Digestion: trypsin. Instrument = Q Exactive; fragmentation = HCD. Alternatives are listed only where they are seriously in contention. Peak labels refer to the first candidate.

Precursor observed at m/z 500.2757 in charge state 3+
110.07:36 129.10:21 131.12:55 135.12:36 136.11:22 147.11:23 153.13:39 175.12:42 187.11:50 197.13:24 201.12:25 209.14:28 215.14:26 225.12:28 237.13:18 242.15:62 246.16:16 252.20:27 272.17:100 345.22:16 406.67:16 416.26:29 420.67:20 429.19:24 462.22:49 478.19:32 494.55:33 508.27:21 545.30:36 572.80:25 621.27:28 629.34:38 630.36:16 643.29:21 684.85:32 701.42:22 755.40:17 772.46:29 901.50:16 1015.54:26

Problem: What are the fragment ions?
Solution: 135.12 is y1-H2O | 136.11 is y1-NH3 | 153.13 is y1 | 225.12 is b2-NH3 | 242.15 is b2 | 252.20 is y2 | 508.27 is y9++ | 572.80 is y10++ | 629.34 is y11++ | 684.85 is y12-NH3++ | 701.42 is y6 | 772.46 is y7 | 901.50 is y8 | 1015.54 is y9

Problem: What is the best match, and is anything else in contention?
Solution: {"LQIENEAAK[Label:13C(6)]DEVK[Label:13C(6)]": 0.99}

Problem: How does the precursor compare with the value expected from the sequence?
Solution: The theoretical m/z is 500.2765, which gives an error of -1.6 ppm.

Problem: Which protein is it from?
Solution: Kinesin heavy chain isoform 5C (Kif5c, P28738), residues 472 to 484; number of other genes with the same peptide: 2.

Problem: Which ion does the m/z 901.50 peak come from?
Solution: That peak, m/z 901.50, is y8: the last 8 residues (EAAKDEVK), charge 1+.

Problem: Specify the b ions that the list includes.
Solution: b2.